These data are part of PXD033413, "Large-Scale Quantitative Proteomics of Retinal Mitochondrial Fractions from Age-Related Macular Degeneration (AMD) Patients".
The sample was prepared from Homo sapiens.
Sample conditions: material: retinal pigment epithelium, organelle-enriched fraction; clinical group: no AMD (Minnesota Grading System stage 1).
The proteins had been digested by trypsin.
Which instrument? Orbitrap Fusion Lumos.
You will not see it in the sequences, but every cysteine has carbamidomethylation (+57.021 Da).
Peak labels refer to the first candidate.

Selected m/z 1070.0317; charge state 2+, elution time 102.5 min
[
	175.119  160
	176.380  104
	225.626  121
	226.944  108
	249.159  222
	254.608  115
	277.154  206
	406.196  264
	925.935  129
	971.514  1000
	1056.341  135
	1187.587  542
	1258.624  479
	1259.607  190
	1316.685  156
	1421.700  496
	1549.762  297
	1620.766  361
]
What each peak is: y1 at 175.119 | y8 at 971.514 | y10 at 1187.587 | y11 at 1258.624 | y12 at 1421.700 | b2 at 277.154 | b3 at 406.196 | a2 at 249.159
Suggested sequence: LYELAQYASEPSEQELLR
Probability correct: 0.99
Other candidates: n/a
PTMs: none | Calculated monoisotopic mass: 2138.0532 Da | Mass error: -2.0 ppm | Organism: Homo sapiens | Observed mass: 2138.049 Da | Order taken from the database: L1-Y2, L4-Q6, S9-E10, P11-L17